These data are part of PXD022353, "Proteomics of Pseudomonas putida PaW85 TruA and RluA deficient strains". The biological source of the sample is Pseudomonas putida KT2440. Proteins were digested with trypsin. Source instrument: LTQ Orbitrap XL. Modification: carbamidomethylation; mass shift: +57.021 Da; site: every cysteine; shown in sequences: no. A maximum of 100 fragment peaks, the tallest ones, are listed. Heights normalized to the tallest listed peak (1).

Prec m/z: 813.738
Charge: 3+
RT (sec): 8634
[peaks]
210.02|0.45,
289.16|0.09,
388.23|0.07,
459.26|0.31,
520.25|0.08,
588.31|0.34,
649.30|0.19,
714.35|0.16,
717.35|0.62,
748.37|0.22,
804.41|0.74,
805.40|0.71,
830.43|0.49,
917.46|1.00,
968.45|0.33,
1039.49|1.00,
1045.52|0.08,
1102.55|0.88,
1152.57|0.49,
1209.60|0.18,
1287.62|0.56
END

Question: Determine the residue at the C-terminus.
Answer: It is arginine (R).

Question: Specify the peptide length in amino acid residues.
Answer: Length: 22 residues.

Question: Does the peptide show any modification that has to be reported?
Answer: Nope.

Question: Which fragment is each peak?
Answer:
* 289.16 = y2
* 388.23 = y3
* 459.26 = y4
* 588.31 = y5
* 717.35 = y6
* 830.43 = y7
* 917.46 = y8
* 1045.52 = y9
* 1102.55 = y10
* 1287.62 = y12
* 649.30 = b5
* 748.37 = b6
* 805.40 = b7
* 968.45 = b8
* 1039.49 = b9
* 520.25 = b9++
* 1152.57 = b10
* 1209.60 = b11

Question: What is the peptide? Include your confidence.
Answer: SRNYQVGYALGQGQSLEEAVNR (0.99)

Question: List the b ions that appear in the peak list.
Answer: b5, b6, b7, b8, b9, b10 and b11.

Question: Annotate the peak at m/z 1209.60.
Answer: m/z 1209.60 = b11; the first 11 residues (SRNYQVGYALG), charge 1+.

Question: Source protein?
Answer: Glycerol-3-phosphate dehydrogenase [NAD(P)+] (gpsA, Q88FC9), residues 254 to 275.